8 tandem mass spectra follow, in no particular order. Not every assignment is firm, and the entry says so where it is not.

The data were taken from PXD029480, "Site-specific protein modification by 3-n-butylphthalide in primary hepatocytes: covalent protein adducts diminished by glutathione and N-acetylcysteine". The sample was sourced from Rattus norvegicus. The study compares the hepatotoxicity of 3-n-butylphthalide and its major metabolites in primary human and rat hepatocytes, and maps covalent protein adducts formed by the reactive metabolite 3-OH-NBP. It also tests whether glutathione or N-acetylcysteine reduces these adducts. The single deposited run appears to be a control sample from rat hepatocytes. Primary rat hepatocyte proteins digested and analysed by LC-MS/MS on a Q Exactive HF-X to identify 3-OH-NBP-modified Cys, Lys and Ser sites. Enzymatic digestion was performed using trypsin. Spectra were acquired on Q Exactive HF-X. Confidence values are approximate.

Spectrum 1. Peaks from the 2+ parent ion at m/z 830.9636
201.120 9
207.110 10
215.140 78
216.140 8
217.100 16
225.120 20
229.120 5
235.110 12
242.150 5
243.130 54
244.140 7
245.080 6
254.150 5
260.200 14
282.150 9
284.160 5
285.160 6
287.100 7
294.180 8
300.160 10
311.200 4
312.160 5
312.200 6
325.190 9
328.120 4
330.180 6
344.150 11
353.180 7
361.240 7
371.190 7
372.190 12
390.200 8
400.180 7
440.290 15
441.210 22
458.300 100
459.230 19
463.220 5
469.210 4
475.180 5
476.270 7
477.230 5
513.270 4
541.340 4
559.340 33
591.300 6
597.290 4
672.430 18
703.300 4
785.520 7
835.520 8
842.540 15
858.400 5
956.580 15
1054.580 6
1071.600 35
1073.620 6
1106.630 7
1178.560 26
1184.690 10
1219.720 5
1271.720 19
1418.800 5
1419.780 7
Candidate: ELFSIDNGLLTPTLK, probability 99%
Backbone bonds with an ion: 12 of 14; From protein: Long-chain-fatty-acid--CoA ligase 1 (Acsl1, P18163); Taxon: Rattus norvegicus
Peaks accounted for:
201.120 9 none
207.110 10 none
215.140 78 a_2
216.140 8 none
217.100 16 none
225.120 20 b_2-H2O
229.120 5 internal ID
235.110 12 internal FS
242.150 5 none
243.130 54 b_2
244.140 7 none
245.080 6 none
254.150 5 none
260.200 14 y_2
282.150 9 none
284.160 5 none
285.160 6 none
287.100 7 internal DNG
294.180 8 none
300.160 10 none
311.200 4 none
312.160 5 none
312.200 6 none
325.190 9 none
328.120 4 none
330.180 6 none
344.150 11 none
353.180 7 none
361.240 7 y_3
371.190 7 none
372.190 12 b_3-H2O
390.200 8 b_3
400.180 7 internal IDNG
440.290 15 y_4-H2O
441.210 22 none
458.300 100 y_4
459.230 19 b_4-H2O
463.220 5 internal FSID
469.210 4 none
475.180 5 none
476.270 7 none
477.230 5 b_4
513.270 4 none
541.340 4 y_5-H2O
559.340 33 y_5
591.300 6 none
597.290 4 none
672.430 18 y_6
703.300 4 none
785.520 7 y_7
835.520 8 none
842.540 15 y_8
858.400 5 b_8-H2O
956.580 15 y_9
1054.580 6 y_10-NH3
1071.600 35 y_10
1073.620 6 none
1106.630 7 none
1178.560 26 none
1184.690 10 y_11
1219.720 5 none
1271.720 19 y_12
1418.800 5 y_13
1419.780 7 none

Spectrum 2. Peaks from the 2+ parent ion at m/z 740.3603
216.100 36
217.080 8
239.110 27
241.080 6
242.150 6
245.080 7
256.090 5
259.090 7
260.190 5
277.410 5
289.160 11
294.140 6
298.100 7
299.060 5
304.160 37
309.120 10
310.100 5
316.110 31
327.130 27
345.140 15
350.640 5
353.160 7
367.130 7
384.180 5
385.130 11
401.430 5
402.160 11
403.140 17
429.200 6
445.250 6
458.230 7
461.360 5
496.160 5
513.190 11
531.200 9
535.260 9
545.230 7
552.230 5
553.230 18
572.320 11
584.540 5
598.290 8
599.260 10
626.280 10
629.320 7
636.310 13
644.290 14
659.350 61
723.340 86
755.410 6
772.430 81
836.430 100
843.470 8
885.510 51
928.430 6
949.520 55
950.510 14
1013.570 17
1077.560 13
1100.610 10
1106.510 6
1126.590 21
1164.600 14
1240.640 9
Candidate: GEESQIISTM(+15.99)VNR, probability 99%
Backbone bonds with an ion: 8 of 12; From protein: NADPH-dependent 3-keto-steroid reductase Hsd3b5 (Hsd3b5, P27364); Taxon: Rattus norvegicus
Peaks accounted for:
216.100 36 none
217.080 8 none
239.110 27 none
241.080 6 none
242.150 6 none
245.080 7 none
256.090 5 none
259.090 7 none
260.190 5 none
277.410 5 none
289.160 11 y_2
294.140 6 none
298.100 7 b_3-H2O
299.060 5 none
304.160 37 none
309.120 10 none
310.100 5 none
316.110 31 b_3
327.130 27 internal ESQ-H2O
345.140 15 internal ESQ
350.640 5 none
353.160 7 none
367.130 7 none
384.180 5 none
385.130 11 b_4-H2O
401.430 5 none
402.160 11 none
403.140 17 b_4
429.200 6 none
445.250 6 none
458.230 7 none
461.360 5 none
496.160 5 none
513.190 11 b_5-H2O
531.200 9 b_5
535.260 9 y_4
545.230 7 none
552.230 5 none
553.230 18 none
572.320 11 none
584.540 5 none
598.290 8 none
599.260 10 none
626.280 10 b_6-H2O
629.320 7 none
636.310 13 y_5
644.290 14 b_6
659.350 61 none
723.340 86 y_6
755.410 6 none
772.430 81 y_7-CH4SO
836.430 100 y_7
843.470 8 none
885.510 51 y_8-CH4SO
928.430 6 b_9-NH3
949.520 55 y_8
950.510 14 none
1013.570 17 y_9-CH4SO
1077.560 13 y_9
1100.610 10 none
1106.510 6 none
1126.590 21 none
1164.600 14 y_10
1240.640 9 none

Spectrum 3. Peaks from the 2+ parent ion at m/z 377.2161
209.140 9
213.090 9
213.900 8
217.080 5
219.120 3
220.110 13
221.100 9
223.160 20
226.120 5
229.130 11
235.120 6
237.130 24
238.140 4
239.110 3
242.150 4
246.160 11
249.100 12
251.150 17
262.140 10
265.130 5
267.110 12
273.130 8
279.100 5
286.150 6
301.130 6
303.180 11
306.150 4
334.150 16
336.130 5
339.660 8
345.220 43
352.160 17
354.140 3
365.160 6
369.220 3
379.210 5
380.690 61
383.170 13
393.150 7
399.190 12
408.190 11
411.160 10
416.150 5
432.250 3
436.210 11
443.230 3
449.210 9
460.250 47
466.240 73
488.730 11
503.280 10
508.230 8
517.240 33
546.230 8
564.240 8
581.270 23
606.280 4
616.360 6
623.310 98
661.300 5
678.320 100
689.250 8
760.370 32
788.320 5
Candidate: HLAGLDK, probability 75%; anything else, probability 25%
Peaks accounted for:
209.140 9 none
213.090 9 none
213.900 8 none
217.080 5 none
219.120 3 none
220.110 13 none
221.100 9 none
223.160 20 none
226.120 5 none
229.130 11 none
235.120 6 none
237.130 24 none
238.140 4 none
239.110 3 none
242.150 4 none
246.160 11 none
249.100 12 none
251.150 17 b_2
262.140 10 y_2
265.130 5 none
267.110 12 none
273.130 8 none
279.100 5 none
286.150 6 none
301.130 6 none
303.180 11 none
306.150 4 none
334.150 16 none
336.130 5 none
339.660 8 none
345.220 43 none
352.160 17 none
354.140 3 none
365.160 6 none
369.220 3 none
379.210 5 b_4
380.690 61 none
383.170 13 none
393.150 7 none
399.190 12 none
408.190 11 none
411.160 10 none
416.150 5 none
432.250 3 y_4
436.210 11 none
443.230 3 none
449.210 9 none
460.250 47 none
466.240 73 none
488.730 11 none
503.280 10 y_5
508.230 8 none
517.240 33 none
546.230 8 none
564.240 8 none
581.270 23 none
606.280 4 none
616.360 6 y_6
623.310 98 none
661.300 5 none
678.320 100 none
689.250 8 none
760.370 32 none
788.320 5 none

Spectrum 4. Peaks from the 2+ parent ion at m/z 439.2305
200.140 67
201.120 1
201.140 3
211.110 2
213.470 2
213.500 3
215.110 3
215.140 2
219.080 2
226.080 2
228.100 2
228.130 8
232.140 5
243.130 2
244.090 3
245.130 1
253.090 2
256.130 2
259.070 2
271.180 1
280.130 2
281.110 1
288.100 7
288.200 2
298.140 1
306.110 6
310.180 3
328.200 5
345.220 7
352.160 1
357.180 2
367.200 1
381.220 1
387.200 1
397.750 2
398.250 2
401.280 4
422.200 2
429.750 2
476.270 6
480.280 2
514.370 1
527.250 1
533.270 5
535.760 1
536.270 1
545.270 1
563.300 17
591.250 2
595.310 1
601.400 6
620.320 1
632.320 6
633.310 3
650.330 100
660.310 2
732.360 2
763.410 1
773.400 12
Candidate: NISSMLGR, probability 99%
Backbone bonds with an ion: 6 of 7; From protein: D-beta-hydroxybutyrate dehydrogenase, mitochondrial (Bdh1, P29147); Taxon: Rattus norvegicus
Peaks accounted for:
200.140 67 a_2
201.120 1 none
201.140 3 none
211.110 2 b_2-NH3
213.470 2 none
213.500 3 none
215.110 3 y_2-NH3
215.140 2 none
219.080 2 internal SM
226.080 2 none
228.100 2 none
228.130 8 b_2
232.140 5 y_2
243.130 2 none
244.090 3 none
245.130 1 internal ML
253.090 2 none
256.130 2 none
259.070 2 none
271.180 1 none
280.130 2 none
281.110 1 none
288.100 7 internal SSM-H2O
288.200 2 none
298.140 1 b_3-NH3
306.110 6 internal SSM
310.180 3 none
328.200 5 y_3-NH3
345.220 7 y_3
352.160 1 none
357.180 2 none
367.200 1 none
381.220 1 none
387.200 1 none
397.750 2 none
398.250 2 none
401.280 4 none
422.200 2 none
429.750 2 none
476.270 6 y_4
480.280 2 none
514.370 1 none
527.250 1 none
533.270 5 none
535.760 1 none
536.270 1 none
545.270 1 none
563.300 17 y_5
591.250 2 none
595.310 1 none
601.400 6 none
620.320 1 none
632.320 6 y_6-H2O
633.310 3 y_6-NH3
650.330 100 y_6
660.310 2 none
732.360 2 none
763.410 1 y_7
773.400 12 none

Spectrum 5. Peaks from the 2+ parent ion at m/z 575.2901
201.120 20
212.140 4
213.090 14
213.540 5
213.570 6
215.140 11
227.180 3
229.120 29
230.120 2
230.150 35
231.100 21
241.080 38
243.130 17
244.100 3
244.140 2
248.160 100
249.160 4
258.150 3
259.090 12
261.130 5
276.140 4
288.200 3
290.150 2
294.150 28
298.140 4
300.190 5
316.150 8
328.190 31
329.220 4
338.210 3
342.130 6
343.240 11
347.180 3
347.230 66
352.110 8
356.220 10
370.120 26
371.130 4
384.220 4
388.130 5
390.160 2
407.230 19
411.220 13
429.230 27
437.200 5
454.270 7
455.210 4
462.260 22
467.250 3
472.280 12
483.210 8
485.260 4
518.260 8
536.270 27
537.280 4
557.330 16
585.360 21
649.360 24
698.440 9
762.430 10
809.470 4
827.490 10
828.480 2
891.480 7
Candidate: EEELLEIM(+15.99)K, probability 99%
Backbone bonds with an ion: 6 of 8; From protein: Liver carboxylesterase 1F (Ces1f, Q64573); Taxon: Rattus norvegicus
Peaks accounted for:
201.120 20 none
212.140 4 none
213.090 14 none
213.540 5 none
213.570 6 none
215.140 11 none
227.180 3 none
229.120 29 none
230.120 2 none
230.150 35 y_2-CH4SO
231.100 21 a_2
241.080 38 b_2-H2O
243.130 17 none
244.100 3 none
244.140 2 none
248.160 100 none
249.160 4 none
258.150 3 none
259.090 12 b_2
261.130 5 none
276.140 4 none
288.200 3 none
290.150 2 none
294.150 28 y_2
298.140 4 none
300.190 5 none
316.150 8 none
328.190 31 none
329.220 4 none
338.210 3 none
342.130 6 none
343.240 11 none
347.180 3 none
347.230 66 none
352.110 8 none
356.220 10 none
370.120 26 b_3-H2O
371.130 4 none
384.220 4 none
388.130 5 b_3
390.160 2 none
407.230 19 y_3
411.220 13 none
429.230 27 none
437.200 5 none
454.270 7 none
455.210 4 none
462.260 22 none
467.250 3 none
472.280 12 none
483.210 8 b_4-H2O
485.260 4 internal EELL
518.260 8 y_4-H2O
536.270 27 y_4
537.280 4 none
557.330 16 none
585.360 21 y_5-CH4SO
649.360 24 y_5
698.440 9 y_6-CH4SO
762.430 10 y_6
809.470 4 none
827.490 10 none
828.480 2 none
891.480 7 y_7

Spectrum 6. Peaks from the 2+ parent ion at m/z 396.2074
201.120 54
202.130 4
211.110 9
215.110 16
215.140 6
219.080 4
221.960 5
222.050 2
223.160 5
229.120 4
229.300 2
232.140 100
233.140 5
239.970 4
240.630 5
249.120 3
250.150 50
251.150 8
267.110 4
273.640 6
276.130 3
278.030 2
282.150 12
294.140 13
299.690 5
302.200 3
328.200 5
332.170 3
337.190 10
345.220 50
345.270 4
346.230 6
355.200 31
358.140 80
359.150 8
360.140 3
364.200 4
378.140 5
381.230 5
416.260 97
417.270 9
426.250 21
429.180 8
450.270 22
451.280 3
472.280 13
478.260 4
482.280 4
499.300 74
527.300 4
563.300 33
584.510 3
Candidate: EVM(+15.99)AIGR, probability 95%
Backbone bonds with an ion: 4 of 6; From protein: Carbamoyl-phosphate synthase [ammonia], mitochondrial (Cps1, P07756); Taxon: Rattus norvegicus
Peaks accounted for:
201.120 54 a_2
202.130 4 none
211.110 9 b_2-H2O
215.110 16 y_2-NH3
215.140 6 none
219.080 4 internal M(+15.99)A
221.960 5 none
222.050 2 none
223.160 5 none
229.120 4 b_2
229.300 2 none
232.140 100 y_2
233.140 5 none
239.970 4 none
240.630 5 none
249.120 3 none
250.150 50 y_5-CH4SO^2
251.150 8 none
267.110 4 none
273.640 6 y_5-NH3^2
276.130 3 none
278.030 2 none
282.150 12 y_5^2
294.140 13 none
299.690 5 none
302.200 3 none
328.200 5 y_3-NH3
332.170 3 none
337.190 10 none
345.220 50 y_3
345.270 4 none
346.230 6 none
355.200 31 none
358.140 80 b_3-H2O
359.150 8 none
360.140 3 none
364.200 4 none
378.140 5 none
381.230 5 none
416.260 97 y_4
417.270 9 none
426.250 21 none
429.180 8 b_4-H2O
450.270 22 none
451.280 3 none
472.280 13 none
478.260 4 none
482.280 4 none
499.300 74 y_5-CH4SO
527.300 4 none
563.300 33 y_5
584.510 3 none

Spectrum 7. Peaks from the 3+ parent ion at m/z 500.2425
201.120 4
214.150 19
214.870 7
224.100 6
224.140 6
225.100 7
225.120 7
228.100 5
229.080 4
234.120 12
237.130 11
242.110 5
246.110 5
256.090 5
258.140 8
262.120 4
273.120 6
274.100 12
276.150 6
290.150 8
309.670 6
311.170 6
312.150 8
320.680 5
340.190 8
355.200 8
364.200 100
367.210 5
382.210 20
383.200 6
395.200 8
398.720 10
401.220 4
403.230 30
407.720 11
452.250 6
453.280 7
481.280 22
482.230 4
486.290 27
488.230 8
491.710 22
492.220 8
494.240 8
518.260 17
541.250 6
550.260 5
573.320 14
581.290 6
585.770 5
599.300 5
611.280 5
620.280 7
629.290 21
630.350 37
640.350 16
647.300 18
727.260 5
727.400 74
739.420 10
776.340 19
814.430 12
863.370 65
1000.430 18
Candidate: QISAVHSEEDIDR, probability 99%
Backbone bonds with an ion: 10 of 12; From protein: Glycine C-acetyltransferase (Gcat, A0ABK0M2J0); Taxon: Rattus norvegicus
Peaks accounted for:
201.120 4 none
214.150 19 none
214.870 7 none
224.100 6 none
224.140 6 b_2-H2O
225.100 7 none
225.120 7 b_2-NH3
228.100 5 none
229.080 4 none
234.120 12 none
237.130 11 none
242.110 5 none
246.110 5 none
256.090 5 none
258.140 8 none
262.120 4 none
273.120 6 y_2-NH3
274.100 12 none
276.150 6 none
290.150 8 y_2
309.670 6 b_6-H2O^2
311.170 6 b_3-H2O
312.150 8 b_3-NH3
320.680 5 none
340.190 8 none
355.200 8 none
364.200 100 none
367.210 5 none
382.210 20 b_4-H2O
383.200 6 b_4-NH3
395.200 8 none
398.720 10 none
401.220 4 none
403.230 30 y_3
407.720 11 none
452.250 6 none
453.280 7 none
481.280 22 b_5-H2O
482.230 4 b_9-H2O^2
486.290 27 none
488.230 8 none
491.710 22 y_8-H2O^2
492.220 8 none
494.240 8 prec-H2O^3
518.260 17 y_4
541.250 6 y_9-H2O^2
550.260 5 y_9^2
573.320 14 none
581.290 6 none
585.770 5 y_10^2
599.300 5 none
611.280 5 none
620.280 7 y_11-H2O^2
629.290 21 y_11^2
630.350 37 none
640.350 16 none
647.300 18 y_5
727.260 5 none
727.400 74 none
739.420 10 none
776.340 19 y_6
814.430 12 none
863.370 65 y_7
1000.430 18 y_8

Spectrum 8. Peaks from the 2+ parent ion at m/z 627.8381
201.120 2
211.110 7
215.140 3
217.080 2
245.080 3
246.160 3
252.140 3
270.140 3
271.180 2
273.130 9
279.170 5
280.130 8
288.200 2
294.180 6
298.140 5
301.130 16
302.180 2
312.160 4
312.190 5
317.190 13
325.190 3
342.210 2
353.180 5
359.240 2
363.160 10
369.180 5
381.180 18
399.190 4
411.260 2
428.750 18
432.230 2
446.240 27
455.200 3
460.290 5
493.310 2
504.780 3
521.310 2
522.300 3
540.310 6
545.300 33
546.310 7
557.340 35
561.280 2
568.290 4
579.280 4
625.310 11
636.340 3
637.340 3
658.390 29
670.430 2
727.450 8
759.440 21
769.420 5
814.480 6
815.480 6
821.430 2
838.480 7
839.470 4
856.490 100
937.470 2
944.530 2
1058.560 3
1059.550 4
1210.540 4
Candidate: PVDESGIPTAIR, probability 90%
Backbone bonds with an ion: 9 of 11; From protein: Sorbin and SH3 domain-containing protein 2 (Sorbs2, O35413); Taxon: Rattus norvegicus
Peaks accounted for:
201.120 2 none
211.110 7 none
215.140 3 none
217.080 2 none
245.080 3 none
246.160 3 none
252.140 3 none
270.140 3 none
271.180 2 y_2-NH3
273.130 9 none
279.170 5 none
280.130 8 none
288.200 2 y_2
294.180 6 none
298.140 5 none
301.130 16 none
302.180 2 none
312.160 4 b_3
312.190 5 none
317.190 13 none
325.190 3 none
342.210 2 y_3-NH3
353.180 5 none
359.240 2 y_3
363.160 10 none
369.180 5 none
381.180 18 none
399.190 4 none
411.260 2 none
428.750 18 none
432.230 2 none
446.240 27 none
455.200 3 none
460.290 5 y_4
493.310 2 none
504.780 3 none
521.310 2 none
522.300 3 none
540.310 6 y_5-NH3
545.300 33 none
546.310 7 none
557.340 35 y_5
561.280 2 none
568.290 4 none
579.280 4 none
625.310 11 none
636.340 3 none
637.340 3 none
658.390 29 none
670.430 2 y_6
727.450 8 y_7
759.440 21 none
769.420 5 none
814.480 6 y_8
815.480 6 y_8 isotope
821.430 2 none
838.480 7 none
839.470 4 none
856.490 100 none
937.470 2 none
944.530 2 none
1058.560 3 y_10
1059.550 4 none
1210.540 4 none